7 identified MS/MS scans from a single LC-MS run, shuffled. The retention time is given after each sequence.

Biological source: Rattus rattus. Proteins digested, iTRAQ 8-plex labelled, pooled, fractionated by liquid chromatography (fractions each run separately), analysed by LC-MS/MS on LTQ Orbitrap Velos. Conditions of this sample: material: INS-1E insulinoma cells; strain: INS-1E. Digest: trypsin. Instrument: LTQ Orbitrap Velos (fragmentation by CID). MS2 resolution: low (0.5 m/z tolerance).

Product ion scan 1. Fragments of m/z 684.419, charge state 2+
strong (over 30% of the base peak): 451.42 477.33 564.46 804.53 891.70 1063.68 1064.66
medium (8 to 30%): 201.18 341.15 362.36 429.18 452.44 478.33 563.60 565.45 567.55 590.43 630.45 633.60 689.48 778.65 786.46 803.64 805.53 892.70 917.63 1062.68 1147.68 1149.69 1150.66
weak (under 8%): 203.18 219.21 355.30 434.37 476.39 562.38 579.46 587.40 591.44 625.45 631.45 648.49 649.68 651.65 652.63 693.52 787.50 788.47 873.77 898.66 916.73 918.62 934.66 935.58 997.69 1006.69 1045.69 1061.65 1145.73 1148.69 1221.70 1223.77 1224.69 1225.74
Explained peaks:
451.42: y1
564.46: y2
778.65: y4
891.70: y5
1006.69: y6
362.36: b1
477.33: b2
590.43: b3
689.48: b4
804.53: b5
917.63: b6
434.37: y1-NH3
873.77: y5-H2O
786.46: b5-H2O
562.38: a3
452.44: y1 M+1
478.33: b2 M+1
565.45: y2 M+1
591.44: b3 M+1
805.53: b5 M+1
892.70: y5 M+1
918.62: b6 M+1
Suggested sequence: [iTRAQ8plex]-GDIVDIK[iTRAQ8plex], probability 0.98
Recorded at 41.4 min

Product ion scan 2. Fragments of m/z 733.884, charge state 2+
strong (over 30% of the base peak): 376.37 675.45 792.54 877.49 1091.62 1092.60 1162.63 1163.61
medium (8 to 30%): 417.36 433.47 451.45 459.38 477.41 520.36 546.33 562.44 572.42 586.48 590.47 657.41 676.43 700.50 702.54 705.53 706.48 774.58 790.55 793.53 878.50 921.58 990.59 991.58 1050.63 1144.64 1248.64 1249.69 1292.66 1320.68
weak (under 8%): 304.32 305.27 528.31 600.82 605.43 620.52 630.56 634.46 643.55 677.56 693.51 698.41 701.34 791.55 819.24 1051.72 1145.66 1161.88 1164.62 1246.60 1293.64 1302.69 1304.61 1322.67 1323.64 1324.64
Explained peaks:
304.32: y2
417.36: y3
675.45: y5
790.55: y6
877.49: y7
990.59: y8
1091.62: y9
376.37: b1
477.41: b2
590.47: b3
792.54: b5
921.58: b6
1050.63: b7
1292.66: b9
528.31: y4-H2O
657.41: y5-H2O
459.38: b2-H2O
572.42: b3-H2O
774.58: b5-H2O
562.44: a3
546.33: y4 or y9(2+)
676.43: y5 M+1
791.55: y6 M+1
793.53: b5 M+1
878.50: y7 M+1
991.58: y8 M+1
1051.72: b7 M+1
1092.60: y9 M+1
1293.64: b9 M+1
Suggested sequence: [iTRAQ8plex]-ATISDEEIER, probability 0.99
Recorded at 33.1 min

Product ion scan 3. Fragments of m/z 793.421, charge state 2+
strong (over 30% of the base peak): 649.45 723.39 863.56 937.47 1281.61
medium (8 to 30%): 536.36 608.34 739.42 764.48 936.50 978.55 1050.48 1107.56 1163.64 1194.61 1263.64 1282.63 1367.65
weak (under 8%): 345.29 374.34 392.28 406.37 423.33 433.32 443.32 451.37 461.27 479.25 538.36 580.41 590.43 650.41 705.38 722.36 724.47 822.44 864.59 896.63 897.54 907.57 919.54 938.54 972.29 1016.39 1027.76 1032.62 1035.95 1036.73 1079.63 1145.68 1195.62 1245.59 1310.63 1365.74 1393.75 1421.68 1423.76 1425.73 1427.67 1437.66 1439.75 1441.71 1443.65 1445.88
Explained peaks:
423.33: y3
536.36: y4
649.45: y5
764.48: y6
863.56: y7
978.55: y8
1107.56: y9
1194.61: y10
392.28: b1
479.25: b2
608.34: b3
723.39: b4
822.44: b5
937.47: b6
1050.48: b7
1163.64: b8
1310.63: b9
461.27: b2-H2O
590.43: b3-H2O
705.38: b4-H2O
919.54: b6-H2O
1032.62: b7-H2O
1145.68: b8-H2O
1393.75: b10-H2O
451.37: a2
580.41: a3
650.41: y5 M+1
724.47: b4 M+1
864.59: y7 M+1
938.54: b6 M+1
1195.62: y10 M+1
Suggested sequence: [iTRAQ8plex]-SSEDVDIIFTR, probability 0.99
Recorded at 50.0 min

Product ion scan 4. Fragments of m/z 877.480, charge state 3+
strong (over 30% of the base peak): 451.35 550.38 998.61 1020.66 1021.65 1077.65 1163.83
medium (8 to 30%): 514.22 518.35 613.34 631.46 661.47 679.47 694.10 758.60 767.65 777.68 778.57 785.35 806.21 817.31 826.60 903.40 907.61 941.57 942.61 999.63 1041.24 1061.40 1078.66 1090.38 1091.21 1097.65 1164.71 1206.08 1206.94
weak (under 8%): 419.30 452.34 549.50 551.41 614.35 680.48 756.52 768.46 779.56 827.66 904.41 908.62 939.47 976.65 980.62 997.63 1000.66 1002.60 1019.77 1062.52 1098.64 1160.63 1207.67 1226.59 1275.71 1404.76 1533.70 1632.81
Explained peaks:
451.35: y1
550.38: y2
679.47: y3
826.60: y4
941.57: y5
998.61: y6
1097.65: y7
549.50: y7(2+)
1226.59: y8
777.68: y11(2+)
806.21: y12(2+)
419.30: b1
518.35: b2
631.46: b3
778.57: b4
907.61: b5
1020.66: b6
1077.65: b7
1275.71: b9
1404.76: b10
1533.70: b11
767.65: b11(2+)
1632.81: b12
817.31: b12(2+)
903.40: b14(2+)
976.65: b15(2+)
1041.24: b16(2+)
661.47: y3-H2O
980.62: y6-H2O
613.34: b3-H2O
1002.60: b6-H2O
694.10: b10-H2O(2+)
758.60: b11-H2O(2+)
452.34: y1 M+1
551.41: y2 M+1
614.35: b3-H2O M+1
680.48: y3 M+1
779.56: b4 M+1
827.66: y4 M+1
908.62: b5 M+1
942.61: y5 M+1
999.63: y6 M+1
1021.65: b6 M+1
1078.66: b7 M+1
1098.64: y7 M+1
Suggested sequence: [iTRAQ8plex]-NVIFEIGPTEEVGDFEVK[iTRAQ8plex], probability 0.99
Recorded at 60.5 min

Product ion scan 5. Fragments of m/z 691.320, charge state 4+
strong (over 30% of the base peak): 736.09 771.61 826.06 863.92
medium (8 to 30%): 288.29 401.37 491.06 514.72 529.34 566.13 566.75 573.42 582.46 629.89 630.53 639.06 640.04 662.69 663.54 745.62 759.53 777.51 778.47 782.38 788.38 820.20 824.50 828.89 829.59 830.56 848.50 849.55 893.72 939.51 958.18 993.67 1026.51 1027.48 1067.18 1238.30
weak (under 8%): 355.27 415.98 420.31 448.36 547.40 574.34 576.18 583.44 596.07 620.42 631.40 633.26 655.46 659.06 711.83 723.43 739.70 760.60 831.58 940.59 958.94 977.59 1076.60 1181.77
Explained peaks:
288.29: y2
401.37: y3
529.34: y4
630.53: y5
777.51: y6
848.50: y7
977.59: y8
420.31: b1
736.09: b10(2+)
771.61: b11(2+)
828.89: b12(2+)
893.72: b13(2+)
958.18: b14(2+)
993.67: b15(2+)
1067.18: b16(2+)
1181.77: b18(2+)
1238.30: b19(2+)
723.43: b4-H2O
631.40: y5 M+1
778.47: y6 M+1
849.55: y7 M+1
Suggested sequence: [iTRAQ8plex]-DSPHM[Oxidation]QDPNQADEEAM[Oxidation]TQIIR, probability 0.99
Recorded at 33.6 min

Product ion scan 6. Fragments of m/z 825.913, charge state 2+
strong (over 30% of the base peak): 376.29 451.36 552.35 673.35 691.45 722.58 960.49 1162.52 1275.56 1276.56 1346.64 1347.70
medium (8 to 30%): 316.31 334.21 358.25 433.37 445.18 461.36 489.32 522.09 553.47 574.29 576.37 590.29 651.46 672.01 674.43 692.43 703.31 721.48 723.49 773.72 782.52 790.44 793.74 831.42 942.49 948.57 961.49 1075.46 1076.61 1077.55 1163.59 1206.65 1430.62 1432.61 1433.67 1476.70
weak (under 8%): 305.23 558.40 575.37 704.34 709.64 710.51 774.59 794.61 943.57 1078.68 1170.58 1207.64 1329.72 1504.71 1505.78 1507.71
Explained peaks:
445.18: y4
574.29: y5
703.31: y6
831.42: y7
960.49: y8
1075.46: y9
1162.52: y10
1275.56: y11
376.29: b1
489.32: b2
576.37: b3
691.45: b4
948.57: b6
1077.55: b7
1206.65: b8
1476.70: b11
942.49: y8-H2O
558.40: b3-H2O
673.35: b4-H2O
461.36: a2
575.37: y5 M+1
674.43: b4-H2O M+1
692.43: b4 M+1
704.34: y6 M+1
943.57: y8-H2O M+1
961.49: y8 M+1
1076.61: y9 M+1
1078.68: b7 M+1
1163.59: y10 M+1
1207.64: b8 M+1
1276.56: y11 M+1
Suggested sequence: [iTRAQ8plex]-ALSDEQEEQAAR, probability 0.99
Recorded at 20.5 min

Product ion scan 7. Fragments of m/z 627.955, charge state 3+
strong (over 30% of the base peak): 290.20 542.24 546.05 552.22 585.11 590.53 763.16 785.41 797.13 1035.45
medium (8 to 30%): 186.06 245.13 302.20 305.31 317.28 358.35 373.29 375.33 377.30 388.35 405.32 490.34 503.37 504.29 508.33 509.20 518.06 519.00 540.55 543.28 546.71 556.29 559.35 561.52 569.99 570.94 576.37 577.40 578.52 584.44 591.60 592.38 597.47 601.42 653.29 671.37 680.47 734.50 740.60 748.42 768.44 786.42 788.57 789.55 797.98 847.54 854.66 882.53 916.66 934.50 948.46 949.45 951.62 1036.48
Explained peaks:
290.20: y2
405.32: y3
542.24: y4
671.37: y5
785.41: y6
948.46: y7
1035.45: y8
734.50: y9(2+)
763.16: y10(2+)
552.22: y11(3+)
590.53: y12(3+)
847.54: b5
934.50: b6
797.13: b11(2+)
854.66: b12(2+)
653.29: y5-H2O
597.47: b8-H2O(2+)
543.28: y4 M+1
786.42: y6 M+1
949.45: y7 M+1
1036.48: y8 M+1
Suggested sequence: [Acetyl]-ADEGK[iTRAQ8plex]SYNEHDDR, probability 0.99
Recorded at 12.0 min